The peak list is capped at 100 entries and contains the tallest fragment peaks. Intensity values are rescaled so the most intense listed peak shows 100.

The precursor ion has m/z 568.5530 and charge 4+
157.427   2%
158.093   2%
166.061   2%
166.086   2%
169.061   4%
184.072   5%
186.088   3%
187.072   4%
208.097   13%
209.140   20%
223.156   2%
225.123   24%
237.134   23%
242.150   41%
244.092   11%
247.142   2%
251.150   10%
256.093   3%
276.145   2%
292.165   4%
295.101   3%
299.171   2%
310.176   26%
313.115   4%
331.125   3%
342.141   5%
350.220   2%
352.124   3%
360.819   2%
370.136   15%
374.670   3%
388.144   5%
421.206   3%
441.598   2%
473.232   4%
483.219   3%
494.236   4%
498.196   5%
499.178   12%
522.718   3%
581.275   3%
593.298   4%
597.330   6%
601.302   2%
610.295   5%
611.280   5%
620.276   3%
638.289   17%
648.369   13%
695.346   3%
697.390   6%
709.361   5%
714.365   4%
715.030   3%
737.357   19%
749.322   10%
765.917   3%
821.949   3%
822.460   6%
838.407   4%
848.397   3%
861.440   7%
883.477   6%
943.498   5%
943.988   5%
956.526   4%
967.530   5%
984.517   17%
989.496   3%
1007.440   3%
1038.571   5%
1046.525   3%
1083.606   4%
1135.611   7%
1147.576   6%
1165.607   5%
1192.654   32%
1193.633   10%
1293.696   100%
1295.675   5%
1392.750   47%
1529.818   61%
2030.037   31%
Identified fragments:
158.09 int. QG-CO
169.06 int. GE-H2O
186.09 int. QG
187.07 int. GE
209.14 int. HV-CO
223.16 int. IH-CO
225.12 b2-NH3
237.13 int. HV
242.15 b2
244.09 int. GGE
251.15 int. IH
292.17 y2-H2O
299.17 b3
310.18 y2
331.13 int. SGGE
350.22 int. IHV
421.21 y3-NH3
483.22 b6-NH3
611.28 b7-H2O
648.37 y5
821.95 y14^2+
943.50 y17^2+
967.53 y7
1038.57 y8
1135.61 y9
1192.65 y10
1293.70 y11
1392.75 y12
1529.82 y13
2030.04 y19
Shortlist:
#1 IQGSGGEIHVTGPAYRPLQYK (confidence 99%)
Modified residues: none
Source protein: D-xylose 1-dehydrogenase (NADP(+), D-xylono-1,5-lactone-forming) (SMACR_02411, A0A8S8ZI70)
Observed mass: 2270.183 Da
Stretches of unproven order: I1-Q2, G5-E7, Y15-R16, P17-Q19, Y20-K21

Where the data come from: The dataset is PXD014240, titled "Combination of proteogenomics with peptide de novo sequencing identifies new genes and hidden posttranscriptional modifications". Source species: Sordaria macrospora. Conditions of this sample: strain: R19027 (wild type); genotype: wild type; genome: PRJNA391581; material: mycelium; time: 7 days; medium: BMM liquid medium; method: trypsin digestion, pH 8. The proteins were cleaved with trypsin.